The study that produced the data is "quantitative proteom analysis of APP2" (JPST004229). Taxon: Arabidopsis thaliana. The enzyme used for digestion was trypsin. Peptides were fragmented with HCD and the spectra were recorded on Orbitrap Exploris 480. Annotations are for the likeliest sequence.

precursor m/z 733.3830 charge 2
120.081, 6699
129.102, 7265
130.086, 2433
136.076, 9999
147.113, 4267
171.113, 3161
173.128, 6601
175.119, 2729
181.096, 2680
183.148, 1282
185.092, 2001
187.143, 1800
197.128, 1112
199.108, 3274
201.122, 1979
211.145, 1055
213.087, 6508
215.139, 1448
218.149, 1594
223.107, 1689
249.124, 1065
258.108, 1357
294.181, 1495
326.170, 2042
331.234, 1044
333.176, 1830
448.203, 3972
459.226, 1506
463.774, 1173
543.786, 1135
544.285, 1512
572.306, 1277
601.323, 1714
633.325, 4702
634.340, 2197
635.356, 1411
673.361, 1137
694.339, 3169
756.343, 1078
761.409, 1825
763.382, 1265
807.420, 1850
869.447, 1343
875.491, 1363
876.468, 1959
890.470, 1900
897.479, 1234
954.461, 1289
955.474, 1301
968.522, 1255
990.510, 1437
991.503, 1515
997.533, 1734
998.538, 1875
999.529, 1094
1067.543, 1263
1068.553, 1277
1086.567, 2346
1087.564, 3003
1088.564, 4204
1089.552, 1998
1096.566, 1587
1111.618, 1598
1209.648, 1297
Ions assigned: [(147.11, "y1"), (333.18, "y3"), (448.20, "y4"), (694.34, "y6"), (807.42, "y7"), (954.46, "y8"), (1067.54, "y9"), (633.33, "y11++"), (201.12, "b2"), (129.10, "y1-H2O"), (130.09, "y1-NH3"), (601.32, "y11-CH4SO++"), (173.13, "a2"), (459.23, "int PTIM(+15.99)"), (572.31, "int PTIM(+15.99)I"), (120.08, "F immonium"), (1068.55, "y9 iso1")]
Best candidate: SIPTIM(+15.99)IFVN(+0.98)GEK
Confidence: almost certain
Modifications: oxidation on M6 and deamidation on N10; Calculated mass: 1464.7534 Da; Error: -1.3 ppm; Matched intensity: 36%; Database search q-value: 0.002